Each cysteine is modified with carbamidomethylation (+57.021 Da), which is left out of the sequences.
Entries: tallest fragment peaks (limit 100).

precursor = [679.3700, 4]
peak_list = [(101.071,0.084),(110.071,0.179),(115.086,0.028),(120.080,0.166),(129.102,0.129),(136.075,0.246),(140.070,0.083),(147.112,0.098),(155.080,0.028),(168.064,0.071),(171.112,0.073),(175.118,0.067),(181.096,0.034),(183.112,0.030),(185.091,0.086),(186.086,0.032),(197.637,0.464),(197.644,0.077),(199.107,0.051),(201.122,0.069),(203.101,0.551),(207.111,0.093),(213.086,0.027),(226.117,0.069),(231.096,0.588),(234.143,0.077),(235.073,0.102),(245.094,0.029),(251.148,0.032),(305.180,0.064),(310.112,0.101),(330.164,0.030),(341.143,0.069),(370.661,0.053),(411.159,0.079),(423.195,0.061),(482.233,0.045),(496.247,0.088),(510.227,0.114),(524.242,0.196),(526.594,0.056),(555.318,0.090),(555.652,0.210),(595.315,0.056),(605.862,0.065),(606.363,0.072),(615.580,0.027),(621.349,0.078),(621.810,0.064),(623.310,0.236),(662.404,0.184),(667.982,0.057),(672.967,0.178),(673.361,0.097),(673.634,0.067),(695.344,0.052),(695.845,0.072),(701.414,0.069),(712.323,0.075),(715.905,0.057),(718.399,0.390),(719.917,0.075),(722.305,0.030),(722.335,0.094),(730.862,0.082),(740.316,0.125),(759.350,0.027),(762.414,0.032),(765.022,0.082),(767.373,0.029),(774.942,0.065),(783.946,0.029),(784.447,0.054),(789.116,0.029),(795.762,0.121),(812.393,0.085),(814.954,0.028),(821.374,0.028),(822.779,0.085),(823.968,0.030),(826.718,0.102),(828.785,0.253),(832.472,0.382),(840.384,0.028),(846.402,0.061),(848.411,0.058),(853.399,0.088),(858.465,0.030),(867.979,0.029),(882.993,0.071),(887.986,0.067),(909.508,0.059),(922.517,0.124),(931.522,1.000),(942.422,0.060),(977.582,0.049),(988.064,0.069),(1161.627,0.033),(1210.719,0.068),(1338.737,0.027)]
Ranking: {"TEVTGDHIPTPQDLPQRKPSLVASK": "probable"}
Modifications: none
Precursor error: +4.0 ppm
Source protein: cAMP-regulated phosphoprotein 19 (ARPP19, P56211)
Protein's organism: Homo sapiens
Precursor neutral mass: 2713.451 Da
Stretches of unproven order: T1-E2, T4-H7, P15-K18, P19-V22
Peak annotations: 147.11 is y1 | 234.14 is y2 | 305.18 is y3 | 701.41 is y7 | 1210.72 is y11 | 605.86 is y11^2 | 662.40 is y12^2 | 719.92 is y13^2 | 783.95 is y14^2 | 832.47 is y15^2 | 555.32 is y15^3 | 882.99 is y16^2 | 931.52 is y17^2 | 621.35 is y17^3 | 988.06 is y18^2 | 795.76 is y22^3 | 828.79 is y23^3 | 231.10 is b2 | 330.16 is b3 | 740.32 is b7 | 370.66 is b7^2 | 853.40 is b8 | 129.10 is y1-H2O | 774.94 is y14-H2O^2 | 922.52 is y17-H2O^2 | 213.09 is b2-H2O | 722.31 is b7-H2O | 203.10 is a2 | 712.32 is a7 | 171.11 is int VA | 181.10 is int PT-H2O | 183.11 is int VT-H2O | 185.09 is int PS | 199.11 is int PT | 201.12 is int VT | 226.12 is int PQ | 251.15 is int HI | 310.11 is int GDH | 341.14 is int PQD | 411.16 is int TGDH | 423.20 is int GDHI | 101.07 is imm Q | 110.07 is imm H | 606.36 is y11^2+i | 784.45 is y14^2+i

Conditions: Species of origin: Homo sapiens. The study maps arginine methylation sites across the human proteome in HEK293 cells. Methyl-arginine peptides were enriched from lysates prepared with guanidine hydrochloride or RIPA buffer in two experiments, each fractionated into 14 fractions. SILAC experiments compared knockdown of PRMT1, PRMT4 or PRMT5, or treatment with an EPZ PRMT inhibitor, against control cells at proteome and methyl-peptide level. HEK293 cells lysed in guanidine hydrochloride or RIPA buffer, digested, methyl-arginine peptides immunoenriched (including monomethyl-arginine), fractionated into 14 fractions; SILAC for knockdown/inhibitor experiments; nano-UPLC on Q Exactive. The peptides result from digestion with trypsin. MS/MS fragmentation: HCD.